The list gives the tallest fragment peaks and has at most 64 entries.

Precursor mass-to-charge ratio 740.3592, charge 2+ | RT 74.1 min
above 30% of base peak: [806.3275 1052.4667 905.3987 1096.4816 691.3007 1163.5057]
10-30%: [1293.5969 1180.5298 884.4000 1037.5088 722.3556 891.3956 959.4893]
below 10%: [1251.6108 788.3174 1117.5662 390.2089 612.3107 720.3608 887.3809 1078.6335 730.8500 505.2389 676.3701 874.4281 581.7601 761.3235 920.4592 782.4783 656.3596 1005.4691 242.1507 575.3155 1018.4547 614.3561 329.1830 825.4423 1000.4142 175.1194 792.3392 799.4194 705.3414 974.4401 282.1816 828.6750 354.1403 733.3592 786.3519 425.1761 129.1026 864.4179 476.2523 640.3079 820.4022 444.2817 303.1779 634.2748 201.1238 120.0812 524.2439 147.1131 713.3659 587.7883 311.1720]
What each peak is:
806.3275 y7
1052.4667 y9
905.3987 y8
691.3007 y6
1163.5057 y10-NH3
1293.5969 y11
1180.5298 y10
788.3174 y7-H2O
390.2089 y3
887.3809 y8-H2O
505.2389 y4
581.7601 y10-H2O²⁺
242.1507 int. IQ
575.3155 b5
329.1830 int. SIQ
175.1194 y1
282.1816 b3-H2O
476.2523 int. SIQF
634.2748 y5
201.1238 int. SI
120.0812 immonium F
311.1720 int. SIQ-H2O
Match: VSIQFVN(+0.98)GEDQSR
Estimated probability: 99%
Modifications: deamidation on N7 | Formula: C62H98N18O24 | Error: +2.5 ppm | Intensity explained: 62% | Backbone bonds with an ion: 10 of 12 | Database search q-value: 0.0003 | From protein: Uncharacterized protein (BN1205_080810, A0A125YTG1) | Residues: 114-126 | Residues whose order the peaks leave open: V1-S2, Q11-S12

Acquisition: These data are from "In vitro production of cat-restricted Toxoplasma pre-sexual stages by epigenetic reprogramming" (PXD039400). Species in the dataset: Homo sapiens and Toxoplasma gondii RH. Conditions of this sample: strain: RH AP2XII-1 mAID / AP2XI-2 mAID; material: infected human foreskin fibroblast cells; genotype: AP2XII-1 and AP2XI-2 conditional double knockdown (auxin-inducible degron); treatment: indole-3-acetic acid (AP2 depletion); time: 48 h; medium: DMEM with 10% fetal bovine serum. The protease used was trypsin. Acquisition instrument: Q Exactive HF.